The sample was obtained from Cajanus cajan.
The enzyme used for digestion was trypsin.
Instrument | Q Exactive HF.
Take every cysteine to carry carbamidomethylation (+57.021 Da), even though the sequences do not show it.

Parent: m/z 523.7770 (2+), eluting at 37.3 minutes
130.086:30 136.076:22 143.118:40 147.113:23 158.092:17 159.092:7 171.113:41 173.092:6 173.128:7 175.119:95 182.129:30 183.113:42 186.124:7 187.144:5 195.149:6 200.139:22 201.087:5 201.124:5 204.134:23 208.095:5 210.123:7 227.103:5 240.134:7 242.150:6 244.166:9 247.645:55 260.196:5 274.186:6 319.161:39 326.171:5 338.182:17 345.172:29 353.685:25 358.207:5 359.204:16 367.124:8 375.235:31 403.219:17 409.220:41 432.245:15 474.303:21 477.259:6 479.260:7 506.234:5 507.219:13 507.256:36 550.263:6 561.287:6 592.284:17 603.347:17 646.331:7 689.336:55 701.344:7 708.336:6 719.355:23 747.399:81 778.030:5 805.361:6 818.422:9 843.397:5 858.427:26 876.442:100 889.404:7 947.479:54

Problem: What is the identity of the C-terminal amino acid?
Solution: Arginine, written R.

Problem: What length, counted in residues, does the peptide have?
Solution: 10 residues.

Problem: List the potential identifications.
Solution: VAEGSEVSLR [very high]

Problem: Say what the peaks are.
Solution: y1 175.119, y3 375.235, y4 474.303, y5 603.347, y7 747.399, y8 876.442, y9 947.479, b2 171.113, y1-NH3 158.092, y3-NH3 358.207, y8-H2O 858.427, a2 143.118, int(AE-CO) 173.092, int(SL-CO) 173.128, int(SL-H2O) 183.113, int(AE) 201.087, int(SL) 201.124

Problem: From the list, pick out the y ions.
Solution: y1, y3, y4, y5, y7, y8 and y9.